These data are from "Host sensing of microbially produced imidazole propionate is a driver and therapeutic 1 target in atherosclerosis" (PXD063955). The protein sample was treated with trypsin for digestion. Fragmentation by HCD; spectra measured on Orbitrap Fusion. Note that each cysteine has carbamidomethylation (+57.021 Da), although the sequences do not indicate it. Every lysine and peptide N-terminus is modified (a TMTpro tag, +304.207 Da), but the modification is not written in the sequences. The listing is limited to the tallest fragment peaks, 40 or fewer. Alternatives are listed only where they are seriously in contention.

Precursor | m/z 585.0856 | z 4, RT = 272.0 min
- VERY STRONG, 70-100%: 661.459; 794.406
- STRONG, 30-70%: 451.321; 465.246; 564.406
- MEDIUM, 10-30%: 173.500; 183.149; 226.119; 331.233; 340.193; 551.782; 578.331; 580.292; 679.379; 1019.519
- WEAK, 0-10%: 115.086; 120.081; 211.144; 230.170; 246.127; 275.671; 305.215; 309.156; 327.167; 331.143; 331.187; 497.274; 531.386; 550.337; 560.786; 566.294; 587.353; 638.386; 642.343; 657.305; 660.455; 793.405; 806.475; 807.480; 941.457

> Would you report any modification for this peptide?
No, there is none to report.

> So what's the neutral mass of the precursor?
Take the m/z, subtract 1.00728, multiply what remains by 4, and you get 2336.313 Da.

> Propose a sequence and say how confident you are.
CITDPQTGLCLLPLK
How sure: 99%
Could also be: none

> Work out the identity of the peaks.
183.149 int LP-CO; 211.144 int LP; 226.119 int PQ; 305.215 tag ion; 309.156 int PQT-H2O; 327.167 int PQT; 331.143 int GLC; 331.233 y3++; 451.321 y1; 465.246 b1; 497.274 int PQTGL; 550.337 a2; 564.406 y2; 578.331 b2; 657.305 int PQTGLC; 661.459 y3; 679.379 b3; 794.406 b4; 1019.519 b6

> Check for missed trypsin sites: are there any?
None present.

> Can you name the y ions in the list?
y1, y2 and y3.

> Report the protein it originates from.
Plectin (Plec, Q9QXS1), residues 4252 to 4266.

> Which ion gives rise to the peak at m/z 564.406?
You are looking at y2 at m/z 564.406, which corresponds to the last 2 residues (LK), charge 1+.